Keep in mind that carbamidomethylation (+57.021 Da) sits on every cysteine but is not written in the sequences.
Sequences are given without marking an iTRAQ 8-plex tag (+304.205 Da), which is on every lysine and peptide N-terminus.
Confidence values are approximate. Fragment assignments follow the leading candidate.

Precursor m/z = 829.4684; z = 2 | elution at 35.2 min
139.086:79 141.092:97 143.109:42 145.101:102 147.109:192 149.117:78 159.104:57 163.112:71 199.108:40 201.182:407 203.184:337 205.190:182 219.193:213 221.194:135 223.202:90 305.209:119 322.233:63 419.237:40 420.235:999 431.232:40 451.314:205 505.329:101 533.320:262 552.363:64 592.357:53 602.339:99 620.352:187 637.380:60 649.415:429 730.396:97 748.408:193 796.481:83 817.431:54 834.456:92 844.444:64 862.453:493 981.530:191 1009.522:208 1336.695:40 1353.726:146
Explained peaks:
y1 451.31
y2 552.36
y3 649.42
y4 796.48
b1 420.24
b2 533.32
b3 620.35
b4 748.41
b5 862.45
b6 1009.52
b3-H2O 602.34
b4-H2O 730.40
b5-H2O 844.44
a2 505.33
a3 592.36
a5 834.46
a6 981.53
internal PT 199.11
whole tag 305.21
Top candidate: DLSQNFPTK [99%]
Calculated mass: 1656.9296 Da; Mass error: -4.5 ppm; Matched intensity: 61%; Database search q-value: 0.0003; Precursor neutral mass: 1656.922 Da; Order not shown by the fragments: none

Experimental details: Sampled organism(s): Capra hircus. Proteins were subjected to digestion with trypsin. For these measurements the instrument was Q Exactive HF.